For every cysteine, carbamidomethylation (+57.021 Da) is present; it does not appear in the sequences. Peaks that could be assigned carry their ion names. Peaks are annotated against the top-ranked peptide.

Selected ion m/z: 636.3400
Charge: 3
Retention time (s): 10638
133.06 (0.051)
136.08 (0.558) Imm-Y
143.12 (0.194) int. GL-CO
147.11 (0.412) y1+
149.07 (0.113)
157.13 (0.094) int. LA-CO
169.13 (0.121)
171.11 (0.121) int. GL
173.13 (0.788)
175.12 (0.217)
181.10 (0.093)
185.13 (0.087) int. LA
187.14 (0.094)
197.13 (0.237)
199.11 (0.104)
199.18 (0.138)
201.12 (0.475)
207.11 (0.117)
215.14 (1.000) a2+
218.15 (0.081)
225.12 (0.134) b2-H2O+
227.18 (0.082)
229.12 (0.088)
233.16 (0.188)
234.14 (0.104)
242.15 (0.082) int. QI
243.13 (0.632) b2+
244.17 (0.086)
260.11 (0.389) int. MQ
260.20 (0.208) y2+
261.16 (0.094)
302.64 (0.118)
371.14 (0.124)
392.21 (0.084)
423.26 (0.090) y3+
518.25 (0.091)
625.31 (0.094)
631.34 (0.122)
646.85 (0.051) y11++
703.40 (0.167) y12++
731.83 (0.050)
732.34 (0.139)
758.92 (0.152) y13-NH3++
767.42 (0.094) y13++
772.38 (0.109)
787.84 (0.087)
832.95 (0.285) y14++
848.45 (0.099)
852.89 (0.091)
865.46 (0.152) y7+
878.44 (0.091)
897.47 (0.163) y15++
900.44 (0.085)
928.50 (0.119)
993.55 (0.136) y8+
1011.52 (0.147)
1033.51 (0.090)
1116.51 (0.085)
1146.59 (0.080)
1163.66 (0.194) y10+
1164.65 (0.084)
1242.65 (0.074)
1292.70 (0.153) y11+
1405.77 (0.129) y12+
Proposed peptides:
#1 LEMQIEGLKEELAYLK (99%)
Calculated mass: 1906.0122 Da; Explained intensity: 52%; Bonds covered: 11 of 15; From protein: Keratin, type I cytoskeletal 19 (KRT19, P08727)

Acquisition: Derived from Homo sapiens. Sample conditions: strain: OVISE; material: cultured cells; genotype: ARID1A mutant with tet-inducible wild-type ARID1A; treatment: doxycycline (ARID1A induction); dose: 1 µg/ml; time: 96 h; medium: RPMI 1640 with 10% fetal calf serum. Fragmentation mode: HCD.